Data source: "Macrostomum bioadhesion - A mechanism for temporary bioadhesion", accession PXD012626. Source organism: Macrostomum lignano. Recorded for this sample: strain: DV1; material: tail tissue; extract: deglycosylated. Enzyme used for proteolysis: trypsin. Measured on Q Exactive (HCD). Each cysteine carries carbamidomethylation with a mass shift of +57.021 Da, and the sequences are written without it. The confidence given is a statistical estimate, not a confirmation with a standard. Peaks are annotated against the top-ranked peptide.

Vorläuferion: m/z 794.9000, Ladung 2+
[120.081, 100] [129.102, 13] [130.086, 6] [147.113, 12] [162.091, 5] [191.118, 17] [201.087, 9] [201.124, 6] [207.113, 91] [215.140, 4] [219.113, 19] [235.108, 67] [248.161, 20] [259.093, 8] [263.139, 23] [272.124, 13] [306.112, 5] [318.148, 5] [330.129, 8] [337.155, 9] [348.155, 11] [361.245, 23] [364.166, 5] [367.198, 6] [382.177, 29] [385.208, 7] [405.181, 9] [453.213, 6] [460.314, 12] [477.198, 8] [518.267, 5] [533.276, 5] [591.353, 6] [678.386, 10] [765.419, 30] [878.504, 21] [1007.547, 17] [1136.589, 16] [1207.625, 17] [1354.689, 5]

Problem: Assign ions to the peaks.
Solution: 147.113 -> y1, 248.161 -> y2, 361.245 -> y3, 460.314 -> y4, 591.353 -> y5, 678.386 -> y6, 765.419 -> y7, 878.504 -> y8, 1007.547 -> y9, 1136.589 -> y10, 1207.625 -> y11, 1354.689 -> y12, 235.108 -> b2, 382.177 -> b3, 453.213 -> b4, 129.102 -> y1-H2O, 130.086 -> y1-NH3, 364.166 -> b3-H2O, 207.113 -> a2, 191.118 -> int. FA-CO, 201.087 -> int. AE, 201.124 -> int. IS, 215.140 -> int. LT, 219.113 -> int. FA, 259.093 -> int. EE, 306.112 -> int. SSM, 318.148 -> int. SMV, 330.129 -> int. AEE, 348.155 -> int. FAE, 405.181 -> int. SSMV, 477.198 -> int. FAEE, 120.081 -> F immonium

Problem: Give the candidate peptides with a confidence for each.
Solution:
#1 SFFAEEISSMVLTK, 0.99